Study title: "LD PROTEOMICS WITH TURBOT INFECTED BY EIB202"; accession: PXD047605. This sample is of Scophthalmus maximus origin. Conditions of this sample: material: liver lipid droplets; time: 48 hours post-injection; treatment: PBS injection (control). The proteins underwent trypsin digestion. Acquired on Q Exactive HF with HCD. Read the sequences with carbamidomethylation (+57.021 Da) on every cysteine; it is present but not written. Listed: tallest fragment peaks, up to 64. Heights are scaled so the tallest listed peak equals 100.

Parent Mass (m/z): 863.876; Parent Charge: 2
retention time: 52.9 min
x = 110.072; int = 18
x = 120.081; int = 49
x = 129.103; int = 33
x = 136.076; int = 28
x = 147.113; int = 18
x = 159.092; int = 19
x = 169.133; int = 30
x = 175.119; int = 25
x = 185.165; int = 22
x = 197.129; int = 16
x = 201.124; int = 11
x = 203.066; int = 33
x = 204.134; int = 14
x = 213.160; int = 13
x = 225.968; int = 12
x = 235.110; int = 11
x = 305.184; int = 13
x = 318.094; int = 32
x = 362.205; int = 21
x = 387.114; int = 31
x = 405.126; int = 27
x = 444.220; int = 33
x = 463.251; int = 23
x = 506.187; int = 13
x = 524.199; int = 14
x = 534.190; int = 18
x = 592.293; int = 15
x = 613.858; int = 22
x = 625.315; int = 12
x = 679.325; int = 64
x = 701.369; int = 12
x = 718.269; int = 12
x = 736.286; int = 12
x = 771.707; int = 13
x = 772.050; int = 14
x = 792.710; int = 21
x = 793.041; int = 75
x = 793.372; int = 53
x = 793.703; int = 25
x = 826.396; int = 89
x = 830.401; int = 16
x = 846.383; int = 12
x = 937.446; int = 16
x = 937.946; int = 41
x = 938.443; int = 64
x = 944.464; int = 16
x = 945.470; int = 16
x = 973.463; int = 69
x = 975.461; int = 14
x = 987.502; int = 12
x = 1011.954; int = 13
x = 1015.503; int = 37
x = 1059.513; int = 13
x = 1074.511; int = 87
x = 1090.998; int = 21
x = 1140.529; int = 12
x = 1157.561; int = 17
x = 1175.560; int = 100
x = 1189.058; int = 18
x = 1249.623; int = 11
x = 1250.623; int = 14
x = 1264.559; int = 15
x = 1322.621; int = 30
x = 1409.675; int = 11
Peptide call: SDDSFTTFFSETGTGK (confident)
Modifications: none; Formula: C75H107N17O30; Cleavages seen: 14 of 15; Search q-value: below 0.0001
Identified fragments: [(120.08, "imm. F"), (129.10, "y1-H2O"), (147.11, "y1"), (203.07, "b2"), (204.13, "y2"), (235.11, "int SF"), (305.18, "y3"), (318.09, "b3"), (362.21, "y4"), (387.11, "b4-H2O"), (405.13, "b4"), (463.25, "y5"), (592.29, "y6"), (679.33, "y7"), (736.29, "b7-H2O"), (826.40, "y8"), (973.46, "y9"), (1074.51, "y10"), (1175.56, "y11"), (1322.62, "y12")]